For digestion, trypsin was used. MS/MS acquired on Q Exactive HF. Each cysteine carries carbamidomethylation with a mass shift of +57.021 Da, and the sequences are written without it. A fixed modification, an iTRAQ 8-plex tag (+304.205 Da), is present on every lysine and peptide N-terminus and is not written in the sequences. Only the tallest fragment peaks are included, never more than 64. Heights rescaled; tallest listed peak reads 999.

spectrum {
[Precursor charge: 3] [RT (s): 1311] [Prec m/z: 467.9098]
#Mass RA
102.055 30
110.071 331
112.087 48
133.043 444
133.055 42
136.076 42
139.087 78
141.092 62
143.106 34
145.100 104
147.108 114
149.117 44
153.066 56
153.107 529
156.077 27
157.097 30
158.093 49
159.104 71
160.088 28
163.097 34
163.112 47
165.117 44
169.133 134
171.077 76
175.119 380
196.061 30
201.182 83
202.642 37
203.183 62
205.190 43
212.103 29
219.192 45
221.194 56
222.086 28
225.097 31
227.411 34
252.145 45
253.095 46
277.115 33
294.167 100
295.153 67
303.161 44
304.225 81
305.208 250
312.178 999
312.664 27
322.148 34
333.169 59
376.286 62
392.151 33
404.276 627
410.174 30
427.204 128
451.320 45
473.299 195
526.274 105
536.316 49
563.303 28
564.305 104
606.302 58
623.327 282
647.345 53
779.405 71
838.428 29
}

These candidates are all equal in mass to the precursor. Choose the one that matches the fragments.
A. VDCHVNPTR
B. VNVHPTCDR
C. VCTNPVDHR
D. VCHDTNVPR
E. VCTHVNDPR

C, peptide VCTNPVDHR.

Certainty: 99%
What each peak is:
mz,ion
110.071,immonium H
112.087,immonium R-NH3
133.043,immonium C(cam)
158.093,y1-NH3
175.119,y1
212.103,int(NP)
225.097,int(DH-CO)
253.095,int(DH)
294.167,y2-H2O
295.153,y2-NH3
303.161,y5-H2O^2+
312.178,y2
376.286,a1
404.276,b1
410.174,y3-NH3
427.204,y3
526.274,y4
536.316,a2
564.305,b2
606.302,y5-NH3
623.327,y5
647.345,b3-H2O
779.405,b4
838.428,y7